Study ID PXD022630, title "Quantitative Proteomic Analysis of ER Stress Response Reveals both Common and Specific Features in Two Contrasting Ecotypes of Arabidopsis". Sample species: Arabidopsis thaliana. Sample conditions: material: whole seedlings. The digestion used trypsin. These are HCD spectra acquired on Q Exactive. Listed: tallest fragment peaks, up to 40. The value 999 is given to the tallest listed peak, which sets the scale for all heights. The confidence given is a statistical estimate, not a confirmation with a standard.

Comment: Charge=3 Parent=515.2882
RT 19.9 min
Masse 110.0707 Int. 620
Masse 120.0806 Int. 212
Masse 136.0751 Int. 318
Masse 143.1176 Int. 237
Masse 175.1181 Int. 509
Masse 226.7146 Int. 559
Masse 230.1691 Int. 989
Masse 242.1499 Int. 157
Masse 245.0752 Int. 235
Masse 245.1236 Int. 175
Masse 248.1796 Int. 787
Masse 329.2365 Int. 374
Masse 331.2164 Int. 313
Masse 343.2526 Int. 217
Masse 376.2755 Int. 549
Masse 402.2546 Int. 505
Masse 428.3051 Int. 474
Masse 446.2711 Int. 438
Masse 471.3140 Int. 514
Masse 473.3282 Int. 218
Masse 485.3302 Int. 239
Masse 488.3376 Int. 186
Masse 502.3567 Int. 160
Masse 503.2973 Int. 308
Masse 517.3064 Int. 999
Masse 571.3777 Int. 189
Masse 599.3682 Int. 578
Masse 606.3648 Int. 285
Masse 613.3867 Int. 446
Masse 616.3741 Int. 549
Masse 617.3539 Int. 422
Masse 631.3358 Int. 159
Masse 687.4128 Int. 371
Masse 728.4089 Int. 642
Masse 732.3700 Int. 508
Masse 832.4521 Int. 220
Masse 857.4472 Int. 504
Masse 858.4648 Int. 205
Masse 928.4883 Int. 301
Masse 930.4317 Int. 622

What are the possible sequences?
[TMT6plex]-VVGQDEAVAAISR
P(correct): 90%
Competing matches: nothing close

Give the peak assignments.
{"y(1)": 175.1181, "tag ion": 230.1691, "internal AVA": 242.1499, "internal DE": 245.0752, "y(2)-17": 245.1236, "b(1)": 329.2365, "b(2)": 428.3051, "y(4)": 446.2711, "b(3)": 485.3302, "y(5)": 517.3064, "b(4)": 613.3867, "y(6)": 616.3741, "y(7)": 687.4128, "b(5)": 728.4089, "b(6)": 857.4472, "b(6)+i": 858.4648, "b(7)": 928.4883}

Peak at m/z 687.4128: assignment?
The ion at m/z 687.4128 is y(7), corresponding to the last 7 residues (AVAAISR), charge 1+.

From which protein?
Chaperone protein ClpD, chloroplastic (CLPD, P42762), residues 629 to 641 (not unique: other genes encoding it, 1).

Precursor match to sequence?
Error in ppm: -9.1 (calculated m/z 515.2929).